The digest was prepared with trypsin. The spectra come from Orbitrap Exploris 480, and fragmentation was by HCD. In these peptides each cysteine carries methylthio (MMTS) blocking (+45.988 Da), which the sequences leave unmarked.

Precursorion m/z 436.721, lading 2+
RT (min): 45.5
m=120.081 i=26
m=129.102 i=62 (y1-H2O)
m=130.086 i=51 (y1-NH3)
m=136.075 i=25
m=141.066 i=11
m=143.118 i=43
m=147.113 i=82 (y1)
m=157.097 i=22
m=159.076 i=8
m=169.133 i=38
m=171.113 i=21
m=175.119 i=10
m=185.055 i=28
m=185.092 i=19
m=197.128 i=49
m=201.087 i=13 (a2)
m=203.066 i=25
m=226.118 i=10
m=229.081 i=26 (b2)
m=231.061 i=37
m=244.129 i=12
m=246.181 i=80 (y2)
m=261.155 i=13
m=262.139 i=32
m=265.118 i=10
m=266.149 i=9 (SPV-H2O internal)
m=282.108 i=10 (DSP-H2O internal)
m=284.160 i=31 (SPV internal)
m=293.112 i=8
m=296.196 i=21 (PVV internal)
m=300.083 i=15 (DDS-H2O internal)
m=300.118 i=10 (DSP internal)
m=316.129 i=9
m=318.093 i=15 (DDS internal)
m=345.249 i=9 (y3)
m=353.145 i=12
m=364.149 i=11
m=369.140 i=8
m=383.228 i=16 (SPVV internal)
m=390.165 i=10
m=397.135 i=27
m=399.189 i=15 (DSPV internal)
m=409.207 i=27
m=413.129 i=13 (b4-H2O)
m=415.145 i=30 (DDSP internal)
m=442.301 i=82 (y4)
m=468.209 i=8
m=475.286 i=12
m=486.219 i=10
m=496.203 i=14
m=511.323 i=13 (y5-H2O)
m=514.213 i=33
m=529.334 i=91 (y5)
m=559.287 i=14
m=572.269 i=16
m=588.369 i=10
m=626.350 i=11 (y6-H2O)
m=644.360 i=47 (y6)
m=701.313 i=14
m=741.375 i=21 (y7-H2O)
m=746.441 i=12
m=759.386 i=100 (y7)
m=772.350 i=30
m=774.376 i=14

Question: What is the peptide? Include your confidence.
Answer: (ac)-ADDSPVVK 99%
Looks chimeric with: VAEYFDK, 2+, precursor 436.21. Ions: b2 = 171.113 | y2 = 262.139 | y3 = 409.207 | y4 = 572.269 | y5 = 701.313 | y6 = 772.350